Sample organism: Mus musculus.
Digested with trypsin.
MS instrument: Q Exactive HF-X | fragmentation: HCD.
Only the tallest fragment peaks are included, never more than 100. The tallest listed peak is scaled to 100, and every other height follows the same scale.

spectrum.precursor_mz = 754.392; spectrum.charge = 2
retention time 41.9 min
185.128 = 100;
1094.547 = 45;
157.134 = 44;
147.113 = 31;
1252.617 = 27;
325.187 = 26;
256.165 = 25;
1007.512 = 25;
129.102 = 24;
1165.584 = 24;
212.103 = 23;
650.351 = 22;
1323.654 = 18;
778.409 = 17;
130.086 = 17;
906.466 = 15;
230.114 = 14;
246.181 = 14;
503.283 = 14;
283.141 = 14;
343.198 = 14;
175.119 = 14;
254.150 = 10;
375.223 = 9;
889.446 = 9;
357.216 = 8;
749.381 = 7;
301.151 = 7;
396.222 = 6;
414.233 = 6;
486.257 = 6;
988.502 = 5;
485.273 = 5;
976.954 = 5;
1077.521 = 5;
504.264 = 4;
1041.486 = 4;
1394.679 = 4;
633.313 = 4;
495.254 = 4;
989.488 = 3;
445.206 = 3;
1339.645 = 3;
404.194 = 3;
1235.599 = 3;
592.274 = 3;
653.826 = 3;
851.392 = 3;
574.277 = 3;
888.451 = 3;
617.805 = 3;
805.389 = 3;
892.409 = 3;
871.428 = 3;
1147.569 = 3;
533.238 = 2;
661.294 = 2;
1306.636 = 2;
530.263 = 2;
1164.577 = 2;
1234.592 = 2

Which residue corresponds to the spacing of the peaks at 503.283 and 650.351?
Observed 147.068, residue mass 147.068, matched to phenylalanine (F).

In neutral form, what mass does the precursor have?
It is 1506.769 Da, since (m/z − 1.00728) × 2 gives that value.

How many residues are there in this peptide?
14 amino acid residues.

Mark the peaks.
y_1 +K 147.113; y_2 +V 246.181; y_3 +E 375.223; y_4 +Q 503.283; y_5 +F 650.351; y_6 +Q 778.409; y_7 +Q 906.466; y_8 +T 1007.512; y_8++ 504.264; y_9 +S 1094.547; y_10 +A 1165.584; y_11 +S 1252.617; y_12 +A 1323.654; y_13 +A 1394.679; b_2 +LA 185.128; b_3 +A 256.165; b_4 +S 343.198; b_5 +A 414.233; y_1-H2O 129.102; y_1-NH3 130.086; y_3-H2O 357.216; y_4-H2O 485.273; y_4-NH3 486.257; y_7-H2O 888.451; y_7-NH3 889.446; y_8-H2O++ 495.254; y_9-NH3 1077.521; y_10-H2O 1147.569; y_11-NH3 1235.599; y_11-H2O++ 617.805; y_12-NH3 1306.636; b_4-H2O 325.187; b_5-H2O 396.222; a_2 157.134; int. TQ-H2O 212.103; int. TQ 230.114; int. AASA 301.151; int. QQF 404.194; int. STQQ 445.206; int. QFQE 533.238

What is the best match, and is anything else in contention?
LAASASTQQFQEVK, 0.99